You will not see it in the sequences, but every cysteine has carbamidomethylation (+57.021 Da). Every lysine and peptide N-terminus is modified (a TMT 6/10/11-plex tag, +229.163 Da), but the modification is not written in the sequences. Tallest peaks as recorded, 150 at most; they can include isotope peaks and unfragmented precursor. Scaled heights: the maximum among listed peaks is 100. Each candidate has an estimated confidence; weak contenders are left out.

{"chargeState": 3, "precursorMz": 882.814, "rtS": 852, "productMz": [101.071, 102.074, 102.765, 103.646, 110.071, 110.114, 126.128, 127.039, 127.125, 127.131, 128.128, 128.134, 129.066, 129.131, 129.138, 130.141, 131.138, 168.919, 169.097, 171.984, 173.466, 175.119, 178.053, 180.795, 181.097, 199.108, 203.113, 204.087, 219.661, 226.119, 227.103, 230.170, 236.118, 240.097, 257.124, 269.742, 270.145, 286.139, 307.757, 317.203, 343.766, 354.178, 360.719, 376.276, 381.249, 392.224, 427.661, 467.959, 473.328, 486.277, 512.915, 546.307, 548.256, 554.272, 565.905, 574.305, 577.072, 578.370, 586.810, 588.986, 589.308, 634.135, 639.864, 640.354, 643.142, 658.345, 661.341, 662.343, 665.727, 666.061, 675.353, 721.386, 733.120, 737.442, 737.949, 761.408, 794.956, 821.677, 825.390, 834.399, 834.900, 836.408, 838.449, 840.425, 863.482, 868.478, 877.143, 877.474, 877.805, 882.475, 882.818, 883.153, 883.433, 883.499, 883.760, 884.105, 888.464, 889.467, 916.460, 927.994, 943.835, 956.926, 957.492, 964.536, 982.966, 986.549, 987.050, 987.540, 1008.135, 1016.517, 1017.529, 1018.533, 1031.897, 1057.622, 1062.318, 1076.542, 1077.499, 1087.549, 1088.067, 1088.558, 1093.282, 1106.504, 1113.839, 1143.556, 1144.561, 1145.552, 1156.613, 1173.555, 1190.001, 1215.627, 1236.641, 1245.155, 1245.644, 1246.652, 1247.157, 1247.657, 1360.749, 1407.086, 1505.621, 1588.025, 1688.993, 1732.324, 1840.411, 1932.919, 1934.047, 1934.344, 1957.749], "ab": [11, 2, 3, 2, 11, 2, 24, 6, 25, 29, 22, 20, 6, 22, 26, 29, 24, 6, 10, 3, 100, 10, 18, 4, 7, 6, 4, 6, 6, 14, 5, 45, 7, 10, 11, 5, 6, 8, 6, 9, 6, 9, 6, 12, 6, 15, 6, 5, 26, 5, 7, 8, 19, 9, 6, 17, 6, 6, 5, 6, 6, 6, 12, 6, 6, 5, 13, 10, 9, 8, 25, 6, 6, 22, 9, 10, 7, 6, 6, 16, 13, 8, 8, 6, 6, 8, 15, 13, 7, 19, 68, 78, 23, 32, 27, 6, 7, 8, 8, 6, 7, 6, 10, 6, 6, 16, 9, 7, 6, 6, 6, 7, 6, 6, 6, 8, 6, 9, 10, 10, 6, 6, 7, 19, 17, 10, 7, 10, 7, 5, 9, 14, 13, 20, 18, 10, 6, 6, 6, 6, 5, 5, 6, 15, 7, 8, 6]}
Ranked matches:
1) SAGETPGQTDTTGQQQKPK | probable
Mods: only the fixed ones
Elemental formula: C103[13C]12H191N28[15N]3O39
Calculated mass: 2645.4229 Da
Explained intensity: 38%
Bonds covered: 8 of 18
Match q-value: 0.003
Order not fixed by the main ion series: A2-E4, P6-Q8, T11-K17
Fragment ions: 101.071 imm Q, 102.074 imm Q 13C, 126.128 tag reporter, 127.125 tag reporter, 127.131 tag reporter, 128.128 tag reporter, 128.134 tag reporter, 129.131 tag reporter, 129.138 tag reporter, 130.141 tag reporter, 131.138 tag reporter, 230.170 whole tag, 317.203 b1, 376.276 y1, 473.328 y2, 546.307 a4, 574.305 b4, 675.353 b5, 737.442 y9 2+, 737.949 y9 2+ 13C, 794.956 y10 2+, 877.143 precursor-NH3 3+, 877.474 precursor-NH3 3+ 13C, 877.805 precursor-NH3 3+ 13C2, 882.818 precursor 3+, 883.153 precursor 3+ 13C, 957.492 b8, 986.549 y14 2+, 987.050 y14 2+ 13C, 1087.549 b17 2+, 1156.613 y18-H2O 2+, 1173.555 b10

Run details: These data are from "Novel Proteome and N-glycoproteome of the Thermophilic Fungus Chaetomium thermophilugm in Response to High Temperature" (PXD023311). Taxon: Thermochaetoides thermophila. Experimental condition: strain: CGMCC 3.17990; material: mycelium; medium: CCM medium; time: 3 days growth; temperature: 30, 50 and 55 °C mixed in one TMT set; fraction: 1. Digestion was done with trypsin. The fragmentation method was HCD, and the measurements were made on Q Exactive Plus.